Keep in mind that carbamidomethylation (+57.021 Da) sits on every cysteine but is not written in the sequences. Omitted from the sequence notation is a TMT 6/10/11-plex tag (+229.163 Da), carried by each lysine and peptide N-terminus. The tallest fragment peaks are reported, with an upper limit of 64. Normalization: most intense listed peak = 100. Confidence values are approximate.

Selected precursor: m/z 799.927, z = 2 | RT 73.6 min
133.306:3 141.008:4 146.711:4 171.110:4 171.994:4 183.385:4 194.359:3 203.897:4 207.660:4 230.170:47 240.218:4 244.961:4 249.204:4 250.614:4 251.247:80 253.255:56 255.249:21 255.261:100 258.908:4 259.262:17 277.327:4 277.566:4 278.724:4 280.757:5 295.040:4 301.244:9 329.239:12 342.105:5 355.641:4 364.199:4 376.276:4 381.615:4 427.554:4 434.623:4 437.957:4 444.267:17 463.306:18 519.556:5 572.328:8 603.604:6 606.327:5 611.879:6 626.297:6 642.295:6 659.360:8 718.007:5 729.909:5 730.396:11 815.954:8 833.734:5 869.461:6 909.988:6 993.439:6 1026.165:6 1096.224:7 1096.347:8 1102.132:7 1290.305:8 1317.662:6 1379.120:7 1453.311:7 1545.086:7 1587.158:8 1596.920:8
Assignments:
230.170  tag ion
301.244  a_1
329.239  b_1
376.276  y_1
444.267  b_2
463.306  y_2
572.328  b_3
659.360  b_4
730.396  b_5
869.461  y_6
Suggested sequence: VDQSAAGYDSK
Posterior probability: 90%
Modified residues: only the fixed ones
Monoisotopic mass: 1597.8353 Da
Explained intensity: 21%
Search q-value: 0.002
Residues the ladder does not order: A6-D9

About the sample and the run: The biological source of the sample is Mytilus galloprovincialis. Conditions of this sample: run type: fraction series; material: hemocytes; tmt mix: 5 control and 5 Vibrio splendidus infected pools; fraction: high pH fraction 3. Protease used: trypsin. Analysis was carried out on LTQ Orbitrap Elite.